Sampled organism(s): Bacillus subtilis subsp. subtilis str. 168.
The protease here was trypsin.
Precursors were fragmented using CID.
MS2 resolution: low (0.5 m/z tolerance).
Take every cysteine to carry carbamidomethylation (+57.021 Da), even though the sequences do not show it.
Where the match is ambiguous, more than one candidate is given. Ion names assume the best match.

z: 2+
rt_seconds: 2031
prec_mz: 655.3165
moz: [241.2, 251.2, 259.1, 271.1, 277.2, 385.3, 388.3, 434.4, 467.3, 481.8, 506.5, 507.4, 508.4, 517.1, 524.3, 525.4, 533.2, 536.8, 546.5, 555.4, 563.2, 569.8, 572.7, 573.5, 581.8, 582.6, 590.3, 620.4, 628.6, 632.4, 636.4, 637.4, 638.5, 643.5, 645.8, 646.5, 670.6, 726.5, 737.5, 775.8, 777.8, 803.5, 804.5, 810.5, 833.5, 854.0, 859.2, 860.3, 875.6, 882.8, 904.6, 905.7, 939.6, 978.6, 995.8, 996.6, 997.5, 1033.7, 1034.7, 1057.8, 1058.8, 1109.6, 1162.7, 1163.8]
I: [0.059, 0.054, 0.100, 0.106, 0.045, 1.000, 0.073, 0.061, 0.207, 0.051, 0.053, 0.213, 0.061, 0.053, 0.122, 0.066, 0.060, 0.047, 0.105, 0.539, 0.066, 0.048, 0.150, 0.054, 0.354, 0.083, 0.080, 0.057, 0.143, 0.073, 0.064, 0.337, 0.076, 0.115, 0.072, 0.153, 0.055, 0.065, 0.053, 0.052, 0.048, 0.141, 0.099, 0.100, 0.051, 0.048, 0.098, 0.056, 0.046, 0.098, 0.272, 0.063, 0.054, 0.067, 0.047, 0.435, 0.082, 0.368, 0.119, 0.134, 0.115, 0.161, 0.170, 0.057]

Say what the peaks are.
mz,ion
277.2,y2
507.4,y4
810.5,y6
939.6,y7
996.6,y8
1109.6,y9
555.4,y9(2+)
803.5,b7
904.6,b8
1033.7,b9
1162.7,b10
581.8,b10(2+)
388.3,y3-18
636.4,y5-18
978.6,y8-18
546.5,y9-18(2+)
646.5,precursor-18(2+)
508.4,y4 M+1
905.7,b8 M+1
997.5,y8 M+1
1034.7,b9 M+1
1163.8,b10 M+1

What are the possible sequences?
SLIGERFTEEE (confidence 0.99)